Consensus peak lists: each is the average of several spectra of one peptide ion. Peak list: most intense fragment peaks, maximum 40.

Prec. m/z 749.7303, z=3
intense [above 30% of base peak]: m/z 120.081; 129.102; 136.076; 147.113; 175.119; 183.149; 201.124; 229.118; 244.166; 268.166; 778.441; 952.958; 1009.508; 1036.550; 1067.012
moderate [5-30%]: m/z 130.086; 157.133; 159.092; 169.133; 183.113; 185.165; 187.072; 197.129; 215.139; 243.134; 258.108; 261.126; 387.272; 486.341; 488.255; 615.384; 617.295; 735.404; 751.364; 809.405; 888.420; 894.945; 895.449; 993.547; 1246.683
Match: M[+15.9949]LNLEGVDIPLGMISQYLPK [fairly confident]
PTMs: oxidation on M1; Elemental formula: C101H167N23O30S2; Theoretical neutral mass: 2246.1691 Da; Bonds covered: 9 of 19
Fragment ions: 147.113 = y1; 244.166 = y2; 735.404 = y6; 1036.550 = y9; 1246.683 = y11; 261.126 = b2; 488.255 = b4; 617.295 = b5; 888.420 = b8; 129.102 = y1-H2O; 130.086 = y1-NH3; 778.441 = y14-H2O++; 197.129 = b2-CH4SO; 268.166 = int. PLG; 136.076 = Y immonium

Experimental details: Organism(s): Escherichia coli. Fragmentation technique: HCD.